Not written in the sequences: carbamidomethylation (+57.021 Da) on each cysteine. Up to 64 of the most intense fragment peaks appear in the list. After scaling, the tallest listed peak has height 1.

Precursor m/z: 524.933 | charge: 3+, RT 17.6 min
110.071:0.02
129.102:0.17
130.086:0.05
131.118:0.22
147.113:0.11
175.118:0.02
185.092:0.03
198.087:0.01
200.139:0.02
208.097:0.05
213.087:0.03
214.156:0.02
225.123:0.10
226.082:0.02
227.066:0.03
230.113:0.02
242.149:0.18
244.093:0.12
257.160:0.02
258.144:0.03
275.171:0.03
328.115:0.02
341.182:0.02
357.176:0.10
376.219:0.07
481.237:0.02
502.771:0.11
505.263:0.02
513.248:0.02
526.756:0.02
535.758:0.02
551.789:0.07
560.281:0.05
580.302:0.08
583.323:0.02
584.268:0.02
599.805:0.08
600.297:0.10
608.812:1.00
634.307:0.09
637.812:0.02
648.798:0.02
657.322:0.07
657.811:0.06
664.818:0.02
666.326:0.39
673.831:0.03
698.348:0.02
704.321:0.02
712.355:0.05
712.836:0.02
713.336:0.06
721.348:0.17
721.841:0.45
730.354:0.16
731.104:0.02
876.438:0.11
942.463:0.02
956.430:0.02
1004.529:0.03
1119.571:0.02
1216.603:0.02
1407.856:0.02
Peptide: IQDPDKK(+114.04)EETQK [95%]
PTMs: a diglycine remnant of ubiquitin on K7 | Theoretical neutral mass: 1571.7791 Da | Matched intensity: 81% | Backbone bonds with an ion: 11 of 11 | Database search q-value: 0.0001 | Source protein: C-type lectin domain family 12 member A (Clec12a, Q504P2) | Species: Mus musculus | Stretches of unproven order: none
Fragment matches:
110.071:0.02 <none>
129.102:0.17 <y(1)-H2O>
130.086:0.05 <y(1)-NH3>
131.118:0.22 <none>
147.113:0.11 <y(1)>
175.118:0.02 <none>
185.092:0.03 <int(DP-CO)>
198.087:0.01 <none>
200.139:0.02 <none>
208.097:0.05 <none>
213.087:0.03 <int(DP)>
214.156:0.02 <a(2)>
225.123:0.10 <b(2)-NH3>
226.082:0.02 <none>
227.066:0.03 <none>
230.113:0.02 <int(TQ)>
242.149:0.18 <b(2)>
244.093:0.12 <int(QD)>
257.160:0.02 <y(2)-H2O>
258.144:0.03 <y(2)-NH3>
275.171:0.03 <y(2)>
328.115:0.02 <int(DPD)>
341.182:0.02 <int(PDK)>
357.176:0.10 <b(3)>
376.219:0.07 <y(3)>
481.237:0.02 <none>
502.771:0.11 <y(7)++>
505.263:0.02 <y(4)>
513.248:0.02 <none>
526.756:0.02 <none>
535.758:0.02 <none>
551.789:0.07 <none>
560.281:0.05 <y(8)++>
580.302:0.08 <none>
583.323:0.02 <int(PDKK(+114.04))>
584.268:0.02 <none>
599.805:0.08 <y(9)-H2O++>
600.297:0.10 <y(9)-NH3++>
608.812:1.00 <y(9)++>
634.307:0.09 <y(5)>
637.812:0.02 <none>
648.798:0.02 <none>
657.322:0.07 <y(10)-H2O++>
657.811:0.06 <y(10)-NH3++>
664.818:0.02 <none>
666.326:0.39 <y(10)++>
673.831:0.03 <none>
698.348:0.02 <none>
704.321:0.02 <none>
712.355:0.05 <none>
712.836:0.02 <none>
713.336:0.06 <none>
721.348:0.17 <y(11)-H2O++>
721.841:0.45 <y(11)-NH3++>
730.354:0.16 <y(11)++>
731.104:0.02 <none>
876.438:0.11 <y(6)>
942.463:0.02 <none>
956.430:0.02 <none>
1004.529:0.03 <y(7)>
1119.571:0.02 <y(8)>
1216.603:0.02 <y(9)>
1407.856:0.02 <none>

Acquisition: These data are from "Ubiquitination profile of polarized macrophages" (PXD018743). Organism: Mus musculus. Sample conditions: material: macrophages; treatment: vehicle (PBS); extract: K-ε-GG ubiquitin remnant peptide enrichment. Cleavage enzyme: trypsin. Acquisition details: instrument Q Exactive, fragmentation HCD.